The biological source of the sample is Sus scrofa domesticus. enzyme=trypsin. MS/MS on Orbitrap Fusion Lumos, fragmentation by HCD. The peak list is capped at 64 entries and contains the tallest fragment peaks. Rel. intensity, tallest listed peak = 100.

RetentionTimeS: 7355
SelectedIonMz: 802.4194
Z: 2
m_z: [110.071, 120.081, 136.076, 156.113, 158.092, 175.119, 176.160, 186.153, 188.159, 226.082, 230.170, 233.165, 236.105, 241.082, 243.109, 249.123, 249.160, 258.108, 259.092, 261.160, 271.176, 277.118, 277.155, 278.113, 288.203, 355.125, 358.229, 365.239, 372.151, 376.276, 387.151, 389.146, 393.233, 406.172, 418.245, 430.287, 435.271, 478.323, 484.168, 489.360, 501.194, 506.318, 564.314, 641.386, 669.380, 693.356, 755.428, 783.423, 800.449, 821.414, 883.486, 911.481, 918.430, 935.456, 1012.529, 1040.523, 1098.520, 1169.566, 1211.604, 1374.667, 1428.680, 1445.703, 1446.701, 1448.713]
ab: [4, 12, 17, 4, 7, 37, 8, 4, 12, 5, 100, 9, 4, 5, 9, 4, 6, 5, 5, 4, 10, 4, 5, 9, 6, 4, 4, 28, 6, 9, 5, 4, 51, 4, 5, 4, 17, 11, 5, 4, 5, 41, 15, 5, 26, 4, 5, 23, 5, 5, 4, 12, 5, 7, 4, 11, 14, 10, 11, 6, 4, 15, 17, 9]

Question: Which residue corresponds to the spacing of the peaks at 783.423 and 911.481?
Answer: The spacing comes out at 128.058. That corresponds to glutamine (Q), residue mass 128.059.

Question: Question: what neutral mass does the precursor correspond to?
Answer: Neutral mass = 2 × (m/z − 1.00728) = 1602.824 Da.

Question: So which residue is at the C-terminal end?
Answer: That is arginine (R).

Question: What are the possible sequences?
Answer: (+229.16)-YIYNQEEFLR [near certain]

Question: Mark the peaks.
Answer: 175.119 y1, 288.203 y2, 435.271 y3, 564.314 y4, 693.356 y5, 821.414 y6, 935.456 y7, 1098.520 y8, 1211.604 y9, 393.233 b1, 506.318 b2, 669.380 b3, 783.423 b4, 911.481 b5, 1040.523 b6, 1169.566 b7, 158.092 y1-17, 271.176 y2-17, 418.245 y3-17, 918.430 y7-17, 365.239 a1, 478.323 a2, 641.386 a3, 755.428 a4, 883.486 a5, 1012.529 a6, 233.165 internal-FL-28, 241.082 internal-EE-18, 243.109 internal-NQ, 249.123 internal-EF-28, 249.160 internal-IY-28, 258.108 internal-QE, 259.092 internal-EE, 261.160 internal-FL, 277.118 internal-EF, 277.155 internal-IY, 278.113 internal-YN, 372.151 internal-NQE, 387.151 internal-QEE, 406.172 internal-YNQ, 501.194 internal-NQEE, 120.081 Imm-F, 136.076 Imm-Y, 230.170 intact tag

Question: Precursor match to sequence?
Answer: theoretical_mz=802.4195; error=-0.2 ppm.